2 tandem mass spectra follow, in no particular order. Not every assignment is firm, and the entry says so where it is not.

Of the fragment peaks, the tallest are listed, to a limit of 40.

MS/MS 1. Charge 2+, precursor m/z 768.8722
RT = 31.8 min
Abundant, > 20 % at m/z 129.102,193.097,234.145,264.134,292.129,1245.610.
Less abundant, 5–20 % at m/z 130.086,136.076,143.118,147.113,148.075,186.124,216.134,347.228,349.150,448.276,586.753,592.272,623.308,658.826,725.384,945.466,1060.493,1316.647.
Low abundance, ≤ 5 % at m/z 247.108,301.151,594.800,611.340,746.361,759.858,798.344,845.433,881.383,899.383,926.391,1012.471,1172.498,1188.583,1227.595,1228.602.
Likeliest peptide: (cam)-YAGKDGYNYTLSK, 0.80
Precursor neutral mass: 1535.730 Da
Interpreted peaks: y1 = 147.113; y2 = 234.145; y3 = 347.228; y4 = 448.276; y5 = 611.340; y6 = 725.384; y8 = 945.466; y9 = 1060.493; y10 = 1188.583; y10++ = 594.800; y11 = 1245.610; y11++ = 623.308; y12 = 1316.647; y12++ = 658.826; b2 = 292.129; b3 = 349.150; b5 = 592.272; b8 = 926.391; y1-H2O = 129.102; y1-NH3 = 130.086; y2-H2O = 216.134; y11-H2O = 1227.595; b10-H2O = 1172.498; b10-H2O++ = 586.753; a1 = 193.097; a2 = 264.134; precursor-H2O++ = 759.858; int GK = 186.124; int GKD = 301.151; imm(Y) = 136.076; y11-H2O isotope = 1228.602

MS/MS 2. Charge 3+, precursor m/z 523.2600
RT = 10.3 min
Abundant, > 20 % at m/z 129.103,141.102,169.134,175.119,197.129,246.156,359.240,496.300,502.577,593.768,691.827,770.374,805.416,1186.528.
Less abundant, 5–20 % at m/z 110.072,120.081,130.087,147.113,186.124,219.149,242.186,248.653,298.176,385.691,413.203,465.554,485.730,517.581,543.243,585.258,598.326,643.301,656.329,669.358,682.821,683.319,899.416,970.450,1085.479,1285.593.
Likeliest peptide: (cam)-KPVTDAENC(cam)HLAR, 0.80; K(cam)PVTDAENC(cam)HLAR, 0.10
Too few site-determining ions to place the modification firmly.
Species: Bos taurus; Precursor neutral mass: 1566.758 Da
Interpreted peaks for the leading candidate: y1 = 175.119; y2 = 246.156; y3 = 359.240; y4 = 496.300; y4++ = 248.653; y5 = 656.329; y6 = 770.374; y6++ = 385.691; y7 = 899.416; y8 = 970.450; y8++ = 485.730; y9 = 1085.479; y9++ = 543.243; y10 = 1186.528; y10++ = 593.768; y11 = 1285.593; y11++ = 643.301; y12++ = 691.827; b1 = 186.124; b5 = 598.326; b6 = 669.358; y10-NH3++ = 585.258; y12-H2O++ = 682.821; y12-NH3++ = 683.319; precursor-NH3+++ = 517.581; int PV-CO = 169.134; int PV = 197.129; int PVT = 298.176; int PVTD = 413.203; imm(H) = 110.072

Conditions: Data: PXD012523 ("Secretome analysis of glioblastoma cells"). Sample species: Homo sapiens. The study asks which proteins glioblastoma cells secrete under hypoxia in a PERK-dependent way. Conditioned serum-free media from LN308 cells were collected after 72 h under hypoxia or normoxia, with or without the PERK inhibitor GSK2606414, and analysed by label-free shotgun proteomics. Sample details: strain: LN308 glioblastoma cell line; material: conditioned medium (secretome); medium: serum-free DMEM; extract: ethanol-precipitated proteins, tryptic digest. The proteins underwent trypsin digestion. Spectra were acquired by HCD fragmentation; the instrument was Q Exactive.